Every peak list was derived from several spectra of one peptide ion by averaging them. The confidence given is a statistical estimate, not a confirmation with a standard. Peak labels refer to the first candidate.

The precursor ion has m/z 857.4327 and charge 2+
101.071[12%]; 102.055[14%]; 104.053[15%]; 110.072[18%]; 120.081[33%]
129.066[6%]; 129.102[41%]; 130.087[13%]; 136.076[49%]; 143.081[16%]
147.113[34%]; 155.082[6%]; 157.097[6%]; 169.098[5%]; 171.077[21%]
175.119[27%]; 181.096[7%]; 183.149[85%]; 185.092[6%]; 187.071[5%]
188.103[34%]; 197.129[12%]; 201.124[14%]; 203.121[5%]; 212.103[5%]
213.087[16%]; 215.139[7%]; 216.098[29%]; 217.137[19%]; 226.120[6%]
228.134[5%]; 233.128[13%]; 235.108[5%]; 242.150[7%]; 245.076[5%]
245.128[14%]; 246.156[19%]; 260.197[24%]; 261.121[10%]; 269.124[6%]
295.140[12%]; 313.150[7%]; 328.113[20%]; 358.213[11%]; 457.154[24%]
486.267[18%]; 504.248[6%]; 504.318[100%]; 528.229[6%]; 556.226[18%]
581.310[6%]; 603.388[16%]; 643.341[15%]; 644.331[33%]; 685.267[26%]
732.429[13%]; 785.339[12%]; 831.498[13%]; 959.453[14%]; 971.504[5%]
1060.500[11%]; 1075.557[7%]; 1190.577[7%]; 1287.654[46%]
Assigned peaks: [(147.113, "y1"), (260.197, "y2"), (504.318, "y4"), (603.388, "y5"), (732.429, "y6"), (831.498, "y7"), (1287.654, "y11"), (644.331, "y11²⁺"), (129.102, "y1-H2O"), (130.087, "y1-NH3"), (328.113, "int PDD"), (358.213, "int PFL"), (457.154, "int PDDE"), (556.226, "int PDDEV"), (685.267, "int PDDEVE"), (102.055, "immonium E"), (120.081, "immonium F")]
Leading candidate: N[Deamidated]TPLPDDEVEVPFLK (confident)
Intensity explained: 43%; Cleavages seen: 7 of 14; Residues the ladder does not order: N1-L4, P5-E8, P12-F13

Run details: The biological material was derived from Escherichia coli. How were the ions fragmented? By HCD.